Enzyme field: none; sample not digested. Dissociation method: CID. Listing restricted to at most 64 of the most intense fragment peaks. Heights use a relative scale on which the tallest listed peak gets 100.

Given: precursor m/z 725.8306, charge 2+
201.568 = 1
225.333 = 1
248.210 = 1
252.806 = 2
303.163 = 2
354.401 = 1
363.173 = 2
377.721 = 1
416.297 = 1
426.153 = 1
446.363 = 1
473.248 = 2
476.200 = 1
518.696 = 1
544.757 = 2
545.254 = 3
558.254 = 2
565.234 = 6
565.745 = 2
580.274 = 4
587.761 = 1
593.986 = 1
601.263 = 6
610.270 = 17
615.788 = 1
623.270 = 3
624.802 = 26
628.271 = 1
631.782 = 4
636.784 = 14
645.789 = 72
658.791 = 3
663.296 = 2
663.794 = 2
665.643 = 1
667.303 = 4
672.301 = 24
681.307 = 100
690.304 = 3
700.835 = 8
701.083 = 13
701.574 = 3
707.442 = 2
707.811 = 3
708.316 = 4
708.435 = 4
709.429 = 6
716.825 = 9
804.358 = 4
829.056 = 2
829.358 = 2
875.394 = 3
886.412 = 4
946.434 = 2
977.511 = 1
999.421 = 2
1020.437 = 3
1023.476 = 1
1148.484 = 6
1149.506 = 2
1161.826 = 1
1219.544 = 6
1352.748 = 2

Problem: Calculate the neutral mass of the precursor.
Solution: The value is 1449.647 Da, the product of (m/z − 1.00728) and 2.

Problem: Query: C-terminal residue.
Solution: Residue: alanine (A).

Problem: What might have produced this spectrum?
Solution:
1. SDPQHPAASEGAAAAA, 99%

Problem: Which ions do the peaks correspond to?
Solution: 303.163 y4 | 565.234 b5 | 565.745 b12-H2O^2 | 601.263 b13-H2O^2 | 610.270 b13^2 | 615.788 y14-H2O^2 | 624.802 y14^2 | 636.784 b14-H2O^2 | 645.789 b14^2 | 672.301 b15-H2O^2 | 681.307 b15^2 | 716.825 precursor-H2O^2 | 804.358 b8 | 886.412 y11 | 1020.437 b10 | 1023.476 y12 | 1148.484 b12 | 1219.544 b13

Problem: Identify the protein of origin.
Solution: Synaptic vesicle membrane protein VAT-1 homolog (VAT1, Q99536), residues 27 to 42.